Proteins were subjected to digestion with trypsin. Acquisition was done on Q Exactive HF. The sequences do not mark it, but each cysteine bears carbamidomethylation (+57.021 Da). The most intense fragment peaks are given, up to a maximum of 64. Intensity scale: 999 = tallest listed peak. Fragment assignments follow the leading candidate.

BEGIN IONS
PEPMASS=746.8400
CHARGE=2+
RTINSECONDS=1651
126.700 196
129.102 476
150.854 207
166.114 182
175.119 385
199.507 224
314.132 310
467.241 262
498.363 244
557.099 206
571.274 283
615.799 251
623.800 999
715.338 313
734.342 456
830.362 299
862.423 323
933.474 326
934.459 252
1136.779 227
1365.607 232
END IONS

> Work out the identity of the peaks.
[(175.119, "y1+"), (314.132, "internal DPT"), (467.241, "y7++"), (571.274, "y4+"), (623.800, "y10++"), (734.342, "y5+"), (862.423, "y6+"), (933.474, "y7+")]

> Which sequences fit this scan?
MDPTDAKYHMQR [confident, 99%]

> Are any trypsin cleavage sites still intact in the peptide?
Missed sites: 1, after K7.

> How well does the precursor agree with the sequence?
The calculated value is m/z 746.8372, and the resulting error is +3.7 ppm.

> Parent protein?
Hsp90 co-chaperone Cdc37 (CDC37, Q16543), residues 324 to 335.

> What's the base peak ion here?
m/z: 623.800 | Ion: y10++ | Description: the last 10 residues (PTDAKYHMQR), charge 2+